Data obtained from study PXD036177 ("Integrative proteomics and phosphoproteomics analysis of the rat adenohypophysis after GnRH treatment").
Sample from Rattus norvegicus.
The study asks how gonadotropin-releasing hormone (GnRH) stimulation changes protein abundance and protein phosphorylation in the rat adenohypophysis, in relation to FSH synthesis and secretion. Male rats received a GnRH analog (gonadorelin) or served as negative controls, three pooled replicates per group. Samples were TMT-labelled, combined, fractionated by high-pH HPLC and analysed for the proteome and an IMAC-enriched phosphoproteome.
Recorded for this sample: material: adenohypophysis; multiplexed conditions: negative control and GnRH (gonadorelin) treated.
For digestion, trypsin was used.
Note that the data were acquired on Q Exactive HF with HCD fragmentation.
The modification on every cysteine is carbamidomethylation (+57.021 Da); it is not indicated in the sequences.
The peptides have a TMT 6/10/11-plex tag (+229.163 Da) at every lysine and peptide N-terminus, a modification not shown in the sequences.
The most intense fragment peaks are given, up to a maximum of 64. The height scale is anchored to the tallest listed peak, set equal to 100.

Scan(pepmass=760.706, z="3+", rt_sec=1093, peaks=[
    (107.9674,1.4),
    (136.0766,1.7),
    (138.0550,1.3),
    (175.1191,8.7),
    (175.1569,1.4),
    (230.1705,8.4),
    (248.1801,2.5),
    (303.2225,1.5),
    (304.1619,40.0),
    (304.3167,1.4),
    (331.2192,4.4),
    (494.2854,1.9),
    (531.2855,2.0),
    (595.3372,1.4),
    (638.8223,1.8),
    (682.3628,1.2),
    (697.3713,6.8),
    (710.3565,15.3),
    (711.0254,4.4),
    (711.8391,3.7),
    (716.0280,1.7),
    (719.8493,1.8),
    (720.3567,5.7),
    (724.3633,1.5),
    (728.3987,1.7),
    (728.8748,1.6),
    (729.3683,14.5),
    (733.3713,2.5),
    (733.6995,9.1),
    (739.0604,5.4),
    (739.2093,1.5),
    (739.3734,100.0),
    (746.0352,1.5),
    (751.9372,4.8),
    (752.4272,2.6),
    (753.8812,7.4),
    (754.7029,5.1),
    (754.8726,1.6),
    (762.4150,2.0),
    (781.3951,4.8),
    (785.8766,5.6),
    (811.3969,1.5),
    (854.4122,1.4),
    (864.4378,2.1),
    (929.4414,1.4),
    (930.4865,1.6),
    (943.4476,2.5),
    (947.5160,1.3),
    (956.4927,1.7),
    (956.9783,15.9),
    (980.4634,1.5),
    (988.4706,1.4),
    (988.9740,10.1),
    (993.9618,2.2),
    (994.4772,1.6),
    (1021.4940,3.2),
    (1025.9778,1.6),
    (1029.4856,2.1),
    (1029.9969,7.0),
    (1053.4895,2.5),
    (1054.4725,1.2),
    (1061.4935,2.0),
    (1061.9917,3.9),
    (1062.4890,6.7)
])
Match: TYTDAM[Oxidation]QNYNGKDER [99%]
Mods: oxidation on M6
Monoisotopic mass: 2279.0894 Da
Matched intensity: 61%
Bonds covered: 8 of 14
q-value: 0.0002
Organism: Rattus norvegicus
Labelled peaks:
m/z 739.3734: p-CH4SO 3+
m/z 304.1619: y2
m/z 710.3565: b4
m/z 988.9740: b13 2+
m/z 175.1191: y1
m/z 230.1705: tag ion
m/z 753.8812: y11-CH4SO 2+
m/z 785.8766: y11 2+
m/z 754.7029: p-H2O 3+
m/z 781.3951: b5
m/z 331.2192: b1
m/z 1053.4895: b14 2+
m/z 494.2854: b2
m/z 136.0766: Y immonium
m/z 930.4865: y6-NH3
m/z 303.2225: a1
m/z 980.4634: b13-NH3 2+
m/z 595.3372: b3
m/z 947.5160: y6
m/z 682.3628: a4